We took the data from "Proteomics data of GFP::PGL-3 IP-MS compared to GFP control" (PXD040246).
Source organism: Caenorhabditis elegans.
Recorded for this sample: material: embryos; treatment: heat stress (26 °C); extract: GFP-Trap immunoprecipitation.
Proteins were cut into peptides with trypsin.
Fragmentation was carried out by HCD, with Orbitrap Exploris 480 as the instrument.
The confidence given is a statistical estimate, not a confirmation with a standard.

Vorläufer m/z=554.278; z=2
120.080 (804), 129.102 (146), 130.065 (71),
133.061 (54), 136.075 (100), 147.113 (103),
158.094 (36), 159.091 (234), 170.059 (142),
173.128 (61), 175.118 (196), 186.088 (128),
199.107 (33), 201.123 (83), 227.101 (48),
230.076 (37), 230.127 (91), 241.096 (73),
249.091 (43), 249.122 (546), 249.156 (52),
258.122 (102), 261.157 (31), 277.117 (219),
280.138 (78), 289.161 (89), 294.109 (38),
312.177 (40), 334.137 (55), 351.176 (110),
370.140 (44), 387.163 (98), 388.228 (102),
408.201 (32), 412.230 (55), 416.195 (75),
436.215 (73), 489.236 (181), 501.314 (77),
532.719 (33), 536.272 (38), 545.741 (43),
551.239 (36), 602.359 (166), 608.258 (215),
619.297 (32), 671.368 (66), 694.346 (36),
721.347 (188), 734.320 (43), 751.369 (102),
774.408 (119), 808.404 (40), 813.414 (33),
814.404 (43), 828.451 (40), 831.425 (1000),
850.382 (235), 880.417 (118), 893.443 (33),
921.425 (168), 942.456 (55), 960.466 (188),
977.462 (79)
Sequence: FEGD(cam)TLVNR
ID confidence: strong
Modifications: carbamidomethylation on D4
Formula: C47H74N14O17
Monoisotopic mass: 1106.5356 Da
Bonds covered: 8 of 8
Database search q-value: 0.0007
Protein match: Green fluorescent protein (GFP, P42212)
Residues: 114-122
Residues whose order the peaks leave open: none
Fragment ions: 175.12 [y1] | 289.16 [y2] | 388.23 [y3] | 501.31 [y4] | 602.36 [y5] | 774.41 [y6] | 831.43 [y7] | 960.47 [y8] | 277.12 [b2] | 334.14 [b3] | 158.09 [y1-NH3] | 813.41 [y7-H2O] | 814.40 [y7-NH3] | 942.46 [y8-H2O] | 249.12 [a2] | 230.08 [internal-GD(cam)] | 120.08 [imm(F)]